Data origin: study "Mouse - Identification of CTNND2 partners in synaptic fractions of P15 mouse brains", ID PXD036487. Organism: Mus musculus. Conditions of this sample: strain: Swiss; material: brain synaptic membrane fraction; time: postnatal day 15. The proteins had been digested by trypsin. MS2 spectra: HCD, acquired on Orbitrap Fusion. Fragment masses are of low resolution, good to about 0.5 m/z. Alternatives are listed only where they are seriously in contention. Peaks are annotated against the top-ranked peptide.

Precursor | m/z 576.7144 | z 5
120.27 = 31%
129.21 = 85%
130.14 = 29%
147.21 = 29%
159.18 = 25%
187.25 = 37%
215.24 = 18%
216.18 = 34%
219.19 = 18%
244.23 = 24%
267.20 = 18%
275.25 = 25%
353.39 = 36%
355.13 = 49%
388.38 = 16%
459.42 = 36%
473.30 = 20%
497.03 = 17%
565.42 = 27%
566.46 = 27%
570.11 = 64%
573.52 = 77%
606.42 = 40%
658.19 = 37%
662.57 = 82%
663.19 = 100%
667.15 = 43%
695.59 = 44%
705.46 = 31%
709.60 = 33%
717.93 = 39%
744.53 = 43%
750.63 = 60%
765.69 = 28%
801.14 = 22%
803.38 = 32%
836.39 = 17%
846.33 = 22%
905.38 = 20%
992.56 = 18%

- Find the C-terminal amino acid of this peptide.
  Lysine (K)

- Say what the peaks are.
  147.21 = y(1) +K, 275.25 = y(2) +K, 388.38 = y(3) +I, 459.42 = y(4) +A, 606.42 = y(5) +F, 992.56 = y(8) +SWI, 565.42 = y(9)(2+) +H, 744.53 = y(13)(2+), 801.14 = y(14)(2+) +L, 836.39 = y(15)(2+) +A, 765.69 = y(20)(3+), 803.38 = y(21)(3+) +L, 846.33 = y(22)(3+) +E, 216.18 = b(2) +TN, 473.30 = b(4) +QE, 129.21 = y(1)-H2O, 497.03 = y(8)(2+) or y(13)(3+), 905.38 = y(16)(2+) or y(7), 573.52 = precursor-H2O(5+), 120.27 = immonium F, 159.18 = immonium W

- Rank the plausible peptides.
  TNQELEDKLHALASLSHSWIFAIKK
Est. probability: 0.99

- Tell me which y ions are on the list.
  y1, y2, y3, y4, y5, y8, y9, y13, y14, y15, y20, y21 and y22.

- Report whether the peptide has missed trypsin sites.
  Missed after K8 and K24; count 2.

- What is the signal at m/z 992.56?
  m/z 992.56 is assigned as y(8), that is, the last 8 residues (SWIFAIKK), charge 1+.

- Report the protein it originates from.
  Tight junction-associated protein 1 (Tjap1, Q9DCD5), residues 108 to 132.